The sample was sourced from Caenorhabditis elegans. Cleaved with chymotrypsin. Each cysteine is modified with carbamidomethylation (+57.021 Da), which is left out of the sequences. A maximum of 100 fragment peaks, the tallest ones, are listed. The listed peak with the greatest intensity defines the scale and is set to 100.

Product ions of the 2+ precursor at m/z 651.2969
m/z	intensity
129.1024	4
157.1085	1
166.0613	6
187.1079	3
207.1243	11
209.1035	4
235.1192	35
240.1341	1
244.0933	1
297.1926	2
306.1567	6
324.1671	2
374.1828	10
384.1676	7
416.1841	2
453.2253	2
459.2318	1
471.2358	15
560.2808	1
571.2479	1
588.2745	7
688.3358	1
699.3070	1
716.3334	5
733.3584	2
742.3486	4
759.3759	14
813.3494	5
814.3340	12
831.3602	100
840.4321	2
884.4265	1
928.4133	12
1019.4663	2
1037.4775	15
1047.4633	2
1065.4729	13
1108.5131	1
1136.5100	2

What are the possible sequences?
RQSSEQDPHAF
Chance of being right: 0.99

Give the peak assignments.
b7: 831.3602
PH internal: 235.1192
a9: 1037.4775
y4: 471.2358
b9: 1065.4729
b7-NH3: 814.3340
b8: 928.4133
PH-CO internal: 207.1243
y3: 374.1828
b5: 588.2745
PHA internal: 306.1567
b6: 716.3334
b7-H2O: 813.3494
HA internal: 209.1035
y4-H2O: 453.2253
b10: 1136.5100
b7++: 416.1841
b9-H2O: 1047.4633
b5-NH3: 571.2479
QD internal: 244.0933
a6: 688.3358
b6-NH3: 699.3070
a5: 560.2808
b4: 459.2318
a10: 1108.5131

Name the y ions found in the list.
y3 and y4.